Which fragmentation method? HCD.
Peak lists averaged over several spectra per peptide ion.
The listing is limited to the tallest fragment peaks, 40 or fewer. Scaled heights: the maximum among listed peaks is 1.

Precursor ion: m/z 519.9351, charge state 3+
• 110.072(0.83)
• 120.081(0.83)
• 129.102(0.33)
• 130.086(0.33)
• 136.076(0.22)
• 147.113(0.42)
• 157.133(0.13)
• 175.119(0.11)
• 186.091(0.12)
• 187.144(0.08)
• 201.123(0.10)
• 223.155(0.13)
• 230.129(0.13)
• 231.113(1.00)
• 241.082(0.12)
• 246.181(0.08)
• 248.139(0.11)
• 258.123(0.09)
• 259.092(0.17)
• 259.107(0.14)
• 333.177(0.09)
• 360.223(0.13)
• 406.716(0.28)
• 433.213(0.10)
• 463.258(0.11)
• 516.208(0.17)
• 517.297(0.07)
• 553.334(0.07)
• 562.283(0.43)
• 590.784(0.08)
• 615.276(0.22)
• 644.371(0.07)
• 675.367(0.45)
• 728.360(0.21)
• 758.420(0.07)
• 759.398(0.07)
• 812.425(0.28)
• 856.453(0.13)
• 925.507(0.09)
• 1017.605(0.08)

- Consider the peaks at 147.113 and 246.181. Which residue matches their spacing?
  Peak-to-peak difference 99.068; matches valine (V), residue mass 99.068.

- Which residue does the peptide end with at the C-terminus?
  The residue is lysine (K).

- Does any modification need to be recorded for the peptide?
  Nope.

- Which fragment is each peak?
  immonium H 110.072, immonium F 120.081, y1-H2O 129.102, y1-NH3 130.086, y1 147.113, int(IS) 201.123, int(EE-H2O) 241.082, y2 246.181, a2 248.139, b2-H2O 258.123, int(EE) 259.092, b2-NH3 259.107, y3 360.223, y7²⁺ 406.716, b7-H2O²⁺ 433.213, y8²⁺ 463.258, b4-H2O 516.208, y5 562.283, b10-H2O²⁺ 590.784, b5-H2O 615.276, y6 675.367, b6-H2O 728.360, y7 812.425, y8 925.507

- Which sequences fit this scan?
  1. QFEEVLHISDNVK [secure]

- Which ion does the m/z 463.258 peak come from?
  You are looking at y8²⁺ at m/z 463.258, which corresponds to the last 8 residues (LHISDNVK), charge 2+.

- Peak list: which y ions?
  y1, y2, y3, y5, y6, y7 and y8.